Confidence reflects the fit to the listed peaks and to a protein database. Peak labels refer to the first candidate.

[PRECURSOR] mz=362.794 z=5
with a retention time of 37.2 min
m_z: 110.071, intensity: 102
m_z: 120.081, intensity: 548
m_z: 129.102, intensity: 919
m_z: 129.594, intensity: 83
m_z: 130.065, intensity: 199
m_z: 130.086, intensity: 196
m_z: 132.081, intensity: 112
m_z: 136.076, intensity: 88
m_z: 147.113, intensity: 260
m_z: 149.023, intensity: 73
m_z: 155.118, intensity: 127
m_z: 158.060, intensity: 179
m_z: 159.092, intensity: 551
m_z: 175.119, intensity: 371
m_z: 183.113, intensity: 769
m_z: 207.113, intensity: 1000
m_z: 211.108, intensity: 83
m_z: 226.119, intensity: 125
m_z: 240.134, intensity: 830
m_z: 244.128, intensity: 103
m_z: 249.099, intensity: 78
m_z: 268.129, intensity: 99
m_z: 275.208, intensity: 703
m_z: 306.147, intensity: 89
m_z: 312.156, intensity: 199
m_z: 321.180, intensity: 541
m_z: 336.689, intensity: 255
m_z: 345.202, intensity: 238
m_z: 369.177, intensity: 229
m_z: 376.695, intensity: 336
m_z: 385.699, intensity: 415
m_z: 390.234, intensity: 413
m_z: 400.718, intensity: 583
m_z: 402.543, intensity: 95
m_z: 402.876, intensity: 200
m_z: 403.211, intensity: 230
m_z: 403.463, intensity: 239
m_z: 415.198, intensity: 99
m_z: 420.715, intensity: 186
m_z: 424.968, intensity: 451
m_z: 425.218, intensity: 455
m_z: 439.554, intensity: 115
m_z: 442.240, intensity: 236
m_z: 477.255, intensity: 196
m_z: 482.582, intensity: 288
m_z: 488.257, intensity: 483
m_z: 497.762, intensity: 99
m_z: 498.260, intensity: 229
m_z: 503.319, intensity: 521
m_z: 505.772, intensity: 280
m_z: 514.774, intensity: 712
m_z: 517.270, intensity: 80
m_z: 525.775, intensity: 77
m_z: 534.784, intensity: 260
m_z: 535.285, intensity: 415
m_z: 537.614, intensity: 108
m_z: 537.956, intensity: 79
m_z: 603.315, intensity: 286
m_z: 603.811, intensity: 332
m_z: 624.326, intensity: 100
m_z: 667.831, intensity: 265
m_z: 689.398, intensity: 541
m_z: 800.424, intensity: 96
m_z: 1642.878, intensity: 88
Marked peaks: 175.119 y1; 321.180 y4++; 385.699 y5++; 442.240 y6++; 534.784 y8++; 603.315 y9++; 402.543 y9+++; 667.831 y10++; 488.257 y11+++; 439.554 b11+++; 477.255 y3-NH3; 624.326 y4-NH3; 376.695 y5-H2O++; 497.762 y7-NH3++; 525.775 y8-H2O++; 183.113 b2-H2O; 110.071 H immonium; 120.081 F immonium; 136.076 Y immonium
Best candidate: LSFKEHGQIEFYRR
ID confidence: very high
Elemental formula: C83H124N24O22; Calculated monoisotopic mass: 1808.9322 Da; Intensity explained: 29%; Cleavages seen: 9 of 13; Protein match: Vacuolar protein-sorting-associated protein 36 (VPS36, Q86VN1); Protein's organism: Homo sapiens; Neutral mass: 1808.934 Da

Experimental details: This one is from Homo sapiens. Digestion of the proteins employed trypsin. Which fragmentation method? HCD.